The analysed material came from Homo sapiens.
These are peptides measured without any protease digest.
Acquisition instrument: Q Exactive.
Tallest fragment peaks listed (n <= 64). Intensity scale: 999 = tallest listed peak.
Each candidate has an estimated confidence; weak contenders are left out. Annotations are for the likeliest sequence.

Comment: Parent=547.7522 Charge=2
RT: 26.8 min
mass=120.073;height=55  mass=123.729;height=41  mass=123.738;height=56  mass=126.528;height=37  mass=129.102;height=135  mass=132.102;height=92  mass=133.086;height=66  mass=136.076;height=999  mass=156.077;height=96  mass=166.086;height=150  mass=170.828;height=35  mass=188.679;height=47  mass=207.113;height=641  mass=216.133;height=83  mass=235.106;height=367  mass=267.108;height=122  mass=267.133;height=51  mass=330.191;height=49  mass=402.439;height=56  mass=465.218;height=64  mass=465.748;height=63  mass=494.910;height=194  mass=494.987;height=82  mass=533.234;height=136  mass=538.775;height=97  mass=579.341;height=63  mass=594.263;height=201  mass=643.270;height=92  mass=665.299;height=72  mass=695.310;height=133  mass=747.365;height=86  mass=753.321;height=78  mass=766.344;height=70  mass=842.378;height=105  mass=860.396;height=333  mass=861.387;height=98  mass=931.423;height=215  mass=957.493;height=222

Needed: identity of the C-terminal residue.
F, phenylalanine.

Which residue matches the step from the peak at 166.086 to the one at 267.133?
The step is 101.047; threonine (T) has residue mass 101.048 and matches it.

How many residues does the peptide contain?
The peptide has 9 residues.

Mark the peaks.
166.09 y1; 267.13 y2; 533.23 y4; 860.40 y7; 931.42 y8; 235.11 b2; 842.38 y7-H2O; 207.11 a2; 267.11 int HE; 465.22 int AQQH; 136.08 imm(Y)

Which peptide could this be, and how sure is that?
YAAQQHETF
Est. probability: 99%

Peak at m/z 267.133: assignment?
For m/z 267.133, the assignment is y2: the last 2 residues (TF), charge 1+.

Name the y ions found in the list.
y1, y2, y4, y7 and y8.

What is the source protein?
Protein strawberry notch homolog 1 (SBNO1, A3KN83), residues 300 to 308.